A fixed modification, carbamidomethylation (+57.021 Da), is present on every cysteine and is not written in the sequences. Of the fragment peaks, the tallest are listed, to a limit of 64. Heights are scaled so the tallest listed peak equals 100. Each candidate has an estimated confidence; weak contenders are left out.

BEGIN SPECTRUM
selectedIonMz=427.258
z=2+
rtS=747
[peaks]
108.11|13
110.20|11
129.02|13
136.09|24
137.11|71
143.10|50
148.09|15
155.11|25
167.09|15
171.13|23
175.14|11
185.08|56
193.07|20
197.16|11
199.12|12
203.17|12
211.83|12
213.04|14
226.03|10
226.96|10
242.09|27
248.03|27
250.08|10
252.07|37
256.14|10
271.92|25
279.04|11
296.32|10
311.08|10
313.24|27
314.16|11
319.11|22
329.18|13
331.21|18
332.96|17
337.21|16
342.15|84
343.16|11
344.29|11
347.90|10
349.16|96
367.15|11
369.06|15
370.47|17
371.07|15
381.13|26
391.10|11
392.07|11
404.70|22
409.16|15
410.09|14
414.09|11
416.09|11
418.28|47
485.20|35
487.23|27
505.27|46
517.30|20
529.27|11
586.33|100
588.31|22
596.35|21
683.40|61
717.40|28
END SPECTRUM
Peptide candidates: {"K[Label:13C(6)15N(2)]EAPAPPK[Label:13C(6)15N(2)]": "99%"}
Monoisotopic mass: 852.5040 Da
Bonds covered: 6 of 7
Source protein: Large ribosomal subunit protein uL23 (RPL23A, P62750)
Species: Homo sapiens
Residues the ladder does not order: P4-A5
Labelled peaks:
- y1-H2O, 137.11
- y1, 155.11
- b2-H2O, 248.03
- y2, 252.07
- b3-H2O, 319.11
- y3-H2O, 331.21
- b3, 337.21
- y3, 349.16
- precursor-H2O 2+, 418.28
- b5-H2O, 487.23
- b5, 505.27
- y5, 517.30
- y6, 588.31
- y7, 717.40

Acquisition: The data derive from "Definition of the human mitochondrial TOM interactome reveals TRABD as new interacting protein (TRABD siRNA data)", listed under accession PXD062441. Taxonomy: Homo sapiens. Sample details: strain: HEK293 Flp-In T-REx; material: whole cell lysate; medium: SILAC DMEM high glucose with 10% dialyzed FBS; time: 72 h after siRNA transfection; silac mix: TRABD siRNA versus non-targeting siRNA. Enzymatic digestion was performed using trypsin. Fragmentation by HCD; spectra measured on Orbitrap Ascend. Fragments were measured at unit resolution, so match them within 0.5 m/z.